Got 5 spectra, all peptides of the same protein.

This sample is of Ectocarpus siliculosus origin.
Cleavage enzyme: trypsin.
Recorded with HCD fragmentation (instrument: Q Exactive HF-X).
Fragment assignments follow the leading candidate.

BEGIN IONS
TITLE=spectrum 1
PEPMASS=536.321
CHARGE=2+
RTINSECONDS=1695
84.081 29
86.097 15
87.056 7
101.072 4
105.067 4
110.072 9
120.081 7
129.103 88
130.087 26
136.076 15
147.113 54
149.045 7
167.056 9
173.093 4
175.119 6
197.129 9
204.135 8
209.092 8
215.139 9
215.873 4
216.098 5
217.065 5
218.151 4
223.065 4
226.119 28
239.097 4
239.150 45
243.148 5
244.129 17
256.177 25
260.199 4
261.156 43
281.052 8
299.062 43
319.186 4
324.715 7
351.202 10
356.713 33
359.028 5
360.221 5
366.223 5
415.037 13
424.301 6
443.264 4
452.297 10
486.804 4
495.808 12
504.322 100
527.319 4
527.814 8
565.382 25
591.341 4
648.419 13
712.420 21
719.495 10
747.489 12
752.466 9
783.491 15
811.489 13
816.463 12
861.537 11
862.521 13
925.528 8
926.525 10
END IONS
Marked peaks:
84.081 → Imm-K-NH3
86.097 → Imm-L/I
87.056 → Imm-N
129.103 → y1-H2O
130.087 → y1-NH3
147.113 → y1
239.150 → b2-NH3
244.129 → y2-NH3
256.177 → b2
261.156 → y2
356.713 → b6^2
360.221 → y3
424.301 → a4
443.264 → y4-CH4SO
452.297 → b4
504.322 → precursor-CH4SO^2
527.319 → precursor-H2O^2
565.382 → b5
648.419 → b6-CH4SO
712.420 → b6
747.489 → b7-CH4SO
752.466 → y7-CH4SO
783.491 → a7
811.489 → b7
816.463 → y7
925.528 → b8
Best hit: VRPVLM(+15.99)VNK (prob. 0.99)

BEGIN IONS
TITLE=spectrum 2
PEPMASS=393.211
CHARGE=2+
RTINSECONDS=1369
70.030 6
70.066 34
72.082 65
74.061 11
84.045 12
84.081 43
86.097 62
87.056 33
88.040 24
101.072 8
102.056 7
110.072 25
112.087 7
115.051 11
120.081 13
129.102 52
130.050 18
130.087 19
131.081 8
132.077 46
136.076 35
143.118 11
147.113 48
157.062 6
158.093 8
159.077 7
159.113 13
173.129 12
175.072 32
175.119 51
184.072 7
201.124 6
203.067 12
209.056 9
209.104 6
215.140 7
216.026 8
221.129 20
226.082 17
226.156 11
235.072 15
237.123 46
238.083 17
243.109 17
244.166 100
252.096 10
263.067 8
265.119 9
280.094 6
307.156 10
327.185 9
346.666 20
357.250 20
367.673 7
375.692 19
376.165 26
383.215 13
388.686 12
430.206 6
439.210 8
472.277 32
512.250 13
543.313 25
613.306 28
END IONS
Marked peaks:
70.066 → Imm-P
84.045 → Imm-Q-NH3
84.081 → Imm-K-NH3
86.097 → Imm-L/I
87.056 → a1
88.040 → Imm-D
101.072 → Imm-Q
129.102 → y1-H2O
130.087 → y1-NH3
147.113 → y1
226.082 → b2-NH3
226.156 → y2-H2O
243.109 → b2
244.166 → y2
327.185 → y6-H2O^2
357.250 → y3
472.277 → y4
543.313 → y5
Best hit: NQADLPK (prob. 0.99)

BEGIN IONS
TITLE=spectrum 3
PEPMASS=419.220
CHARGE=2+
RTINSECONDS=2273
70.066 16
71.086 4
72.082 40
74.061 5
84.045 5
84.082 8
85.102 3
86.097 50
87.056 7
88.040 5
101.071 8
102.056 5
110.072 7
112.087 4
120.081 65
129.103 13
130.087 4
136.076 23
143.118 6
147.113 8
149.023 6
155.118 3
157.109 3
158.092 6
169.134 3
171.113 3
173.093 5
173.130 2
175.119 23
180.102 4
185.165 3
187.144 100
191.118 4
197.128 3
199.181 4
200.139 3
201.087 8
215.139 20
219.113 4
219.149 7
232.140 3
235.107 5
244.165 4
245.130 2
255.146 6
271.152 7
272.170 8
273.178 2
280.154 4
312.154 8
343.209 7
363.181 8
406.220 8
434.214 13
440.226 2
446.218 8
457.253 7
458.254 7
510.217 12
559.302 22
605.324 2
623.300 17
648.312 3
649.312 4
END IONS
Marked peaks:
74.061 → a1
86.097 → Imm-L/I
112.087 → Imm-R-NH3
157.109 → y1-H2O
158.092 → y1-NH3
175.119 → y1
187.144 → a2
197.128 → b2-H2O
215.139 → b2
232.140 → y2
280.154 → y5-CH4SO^2
312.154 → y5^2
363.181 → y3
446.218 → y4-CH4SO
457.253 → b4-H2O
510.217 → y4
559.302 → y5-CH4SO
623.300 → y5
Best hit: TIIM(+15.99)MGR (prob. 0.98)

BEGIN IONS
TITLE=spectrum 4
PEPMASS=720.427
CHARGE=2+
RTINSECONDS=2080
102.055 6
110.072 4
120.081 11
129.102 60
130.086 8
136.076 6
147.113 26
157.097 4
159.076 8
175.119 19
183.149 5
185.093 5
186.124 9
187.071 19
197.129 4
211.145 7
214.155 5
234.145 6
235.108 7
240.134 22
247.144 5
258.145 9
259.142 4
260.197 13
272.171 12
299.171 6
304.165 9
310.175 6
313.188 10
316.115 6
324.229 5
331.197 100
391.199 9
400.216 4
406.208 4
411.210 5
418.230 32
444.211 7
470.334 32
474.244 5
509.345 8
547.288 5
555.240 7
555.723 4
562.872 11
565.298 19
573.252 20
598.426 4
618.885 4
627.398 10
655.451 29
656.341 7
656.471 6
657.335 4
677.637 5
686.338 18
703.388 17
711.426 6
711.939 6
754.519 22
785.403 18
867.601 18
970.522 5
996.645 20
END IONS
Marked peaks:
102.055 → Imm-E
129.102 → y1-H2O
130.086 → y1-NH3
147.113 → y1
159.076 → a2
187.071 → b2
260.197 → y2
316.115 → b3
324.229 → int(PLL)
444.211 → b4
470.334 → y4
555.240 → b5-H2O
562.872 → y10^2
573.252 → b5
598.426 → y5
618.885 → y11-NH3^2
627.398 → y11^2
655.451 → y6
686.338 → b6
711.426 → precursor-H2O^2
754.519 → y7
785.403 → b7
867.601 → y8
970.522 → b9
996.645 → y9
Best hit: GEEKELVGKPLLK (prob. 0.99)

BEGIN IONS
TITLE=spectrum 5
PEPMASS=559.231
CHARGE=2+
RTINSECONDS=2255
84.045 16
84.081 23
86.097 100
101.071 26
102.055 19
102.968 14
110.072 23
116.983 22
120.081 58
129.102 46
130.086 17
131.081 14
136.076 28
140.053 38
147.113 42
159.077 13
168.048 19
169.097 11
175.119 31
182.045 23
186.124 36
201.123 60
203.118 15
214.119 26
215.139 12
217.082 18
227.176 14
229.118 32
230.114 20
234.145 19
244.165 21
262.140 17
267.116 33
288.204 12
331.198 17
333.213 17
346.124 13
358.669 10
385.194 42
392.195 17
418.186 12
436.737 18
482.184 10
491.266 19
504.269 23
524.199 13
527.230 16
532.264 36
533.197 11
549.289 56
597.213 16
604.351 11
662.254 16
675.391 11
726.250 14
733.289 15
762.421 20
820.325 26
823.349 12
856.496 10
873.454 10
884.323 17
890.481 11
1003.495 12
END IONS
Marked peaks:
84.081 → Imm-K-NH3
86.097 → Imm-L/I
120.081 → Imm-F
129.102 → y1-H2O
130.086 → y1-NH3
147.113 → y1
262.140 → y2
267.116 → a2
524.199 → y4
527.230 → precursor-CH4SO^2
823.349 → y7
Best hit: M(+15.99)FDAIM(+15.99)DDK (prob. 0.99)
Further peaks fit a co-eluting peptide: VEQSAIVNMK (2+, m/z 559.80): b2 229.118, y3 392.195, y4 491.266, y5 604.351, y7 762.421, y8 890.481

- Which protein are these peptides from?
  EF2, translation elongation factor 2 (EF2, D7FZQ6).

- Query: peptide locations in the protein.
  VRPVLMVNK (191-199), MFDAIMDDK (321-329), GEEKELVGKPLLK (346-358), TIIMMGR (473-479), NQADLPK (536-542).

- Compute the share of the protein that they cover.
  5% of the sequence (45 out of 881 residues).